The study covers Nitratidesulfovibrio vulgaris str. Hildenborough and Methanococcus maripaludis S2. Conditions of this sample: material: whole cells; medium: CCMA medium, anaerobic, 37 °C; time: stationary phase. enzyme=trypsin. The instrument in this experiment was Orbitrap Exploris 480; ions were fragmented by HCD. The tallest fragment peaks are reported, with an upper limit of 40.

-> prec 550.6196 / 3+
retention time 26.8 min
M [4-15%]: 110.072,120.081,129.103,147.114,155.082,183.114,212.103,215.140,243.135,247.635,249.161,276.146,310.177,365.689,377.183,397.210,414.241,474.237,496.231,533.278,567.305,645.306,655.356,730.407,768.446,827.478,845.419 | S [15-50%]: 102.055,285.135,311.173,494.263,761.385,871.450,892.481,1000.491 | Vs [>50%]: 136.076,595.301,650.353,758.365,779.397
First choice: FHPNVYLEVGPSYK, probability 0.99
Modified residues: none; Monoisotopic mass: 1648.8249 Da; Error: +7.3 ppm; Cleavages seen: 11 of 13; Protein: Type I secretion outer membrane protein, TolC family (DVU_1013, Q72DB6); Residues: 284-297; Neutral mass: 1648.837 Da
Peak labels:
102.055  immonium E
110.072  immonium H
120.081  immonium F
129.103  y1-H2O
136.076  immonium Y
147.114  y1
155.082  int. GP
212.103  int. PN
215.140  int. LE-CO
243.135  int. LE
247.635  y4++
276.146  y5++
285.135  b2
310.177  y2
311.173  int. PNV
377.183  int. NVY
397.210  y3
474.237  int. PNVY
494.263  y4
496.231  b4
533.278  y5-H2O
567.305  a5
595.301  b5
650.353  y6
758.365  b6
761.385  y7-H2O
779.397  y7
871.450  b7
892.481  y8
1000.491  b8